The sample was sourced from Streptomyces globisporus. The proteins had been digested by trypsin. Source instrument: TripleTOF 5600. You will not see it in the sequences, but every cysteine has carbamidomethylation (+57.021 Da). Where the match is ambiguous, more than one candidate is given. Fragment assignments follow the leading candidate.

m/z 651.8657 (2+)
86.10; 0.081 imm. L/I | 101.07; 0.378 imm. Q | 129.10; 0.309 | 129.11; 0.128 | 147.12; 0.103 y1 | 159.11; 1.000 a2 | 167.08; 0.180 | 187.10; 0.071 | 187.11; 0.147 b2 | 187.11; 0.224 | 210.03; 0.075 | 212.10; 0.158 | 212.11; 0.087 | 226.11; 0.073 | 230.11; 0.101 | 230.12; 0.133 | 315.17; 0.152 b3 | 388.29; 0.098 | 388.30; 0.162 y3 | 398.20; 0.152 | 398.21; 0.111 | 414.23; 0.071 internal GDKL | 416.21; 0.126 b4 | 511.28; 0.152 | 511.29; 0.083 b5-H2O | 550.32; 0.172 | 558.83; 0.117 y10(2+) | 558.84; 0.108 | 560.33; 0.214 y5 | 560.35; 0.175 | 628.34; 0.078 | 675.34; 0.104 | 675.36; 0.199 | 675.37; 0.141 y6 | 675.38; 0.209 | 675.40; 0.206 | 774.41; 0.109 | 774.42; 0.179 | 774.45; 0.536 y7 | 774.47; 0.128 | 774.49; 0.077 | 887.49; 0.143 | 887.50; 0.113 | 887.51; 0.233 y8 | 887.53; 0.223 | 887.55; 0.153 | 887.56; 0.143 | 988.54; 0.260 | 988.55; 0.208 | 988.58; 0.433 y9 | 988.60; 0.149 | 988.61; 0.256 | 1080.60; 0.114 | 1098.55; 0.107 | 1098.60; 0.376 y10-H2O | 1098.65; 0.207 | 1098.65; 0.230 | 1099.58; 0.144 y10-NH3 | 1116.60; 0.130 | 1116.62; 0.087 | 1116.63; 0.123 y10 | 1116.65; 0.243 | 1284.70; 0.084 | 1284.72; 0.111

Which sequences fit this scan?
SVQTLVDGDKLK
How sure: 99%
Also possible: -

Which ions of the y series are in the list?
y1, y3, y5, y6, y7, y8, y9 and y10.